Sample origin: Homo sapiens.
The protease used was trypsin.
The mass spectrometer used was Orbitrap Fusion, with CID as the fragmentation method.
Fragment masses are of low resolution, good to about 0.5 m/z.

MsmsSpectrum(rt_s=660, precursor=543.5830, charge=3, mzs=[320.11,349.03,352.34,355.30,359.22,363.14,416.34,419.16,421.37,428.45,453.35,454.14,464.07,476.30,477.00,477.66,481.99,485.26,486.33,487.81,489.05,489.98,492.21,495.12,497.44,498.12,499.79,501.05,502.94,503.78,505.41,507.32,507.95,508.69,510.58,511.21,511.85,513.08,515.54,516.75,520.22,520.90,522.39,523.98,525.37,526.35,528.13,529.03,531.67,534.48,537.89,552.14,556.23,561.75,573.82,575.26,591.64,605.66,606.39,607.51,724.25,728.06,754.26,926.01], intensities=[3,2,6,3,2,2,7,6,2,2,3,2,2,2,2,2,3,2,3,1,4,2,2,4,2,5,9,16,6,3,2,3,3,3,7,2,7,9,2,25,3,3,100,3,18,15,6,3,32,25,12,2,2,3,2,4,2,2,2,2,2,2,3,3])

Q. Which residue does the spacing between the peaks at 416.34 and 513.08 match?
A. It works out to 96.74, which fits proline (P) (residue mass 97.05).

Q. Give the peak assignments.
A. 419.16 y3; 453.35 y7(2+); 416.34 b2; 513.08 b3; 501.05 y8-18(2+); 485.26 a3

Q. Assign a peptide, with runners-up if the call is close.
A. (tmt)-GEPPNSDM(ox)HPM(ox)R (near certain, 99%)

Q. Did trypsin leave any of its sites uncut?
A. No missed sites.

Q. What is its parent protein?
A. Serine/threonine-protein kinase 26 (STK26, Q9P289), residues 215 to 226.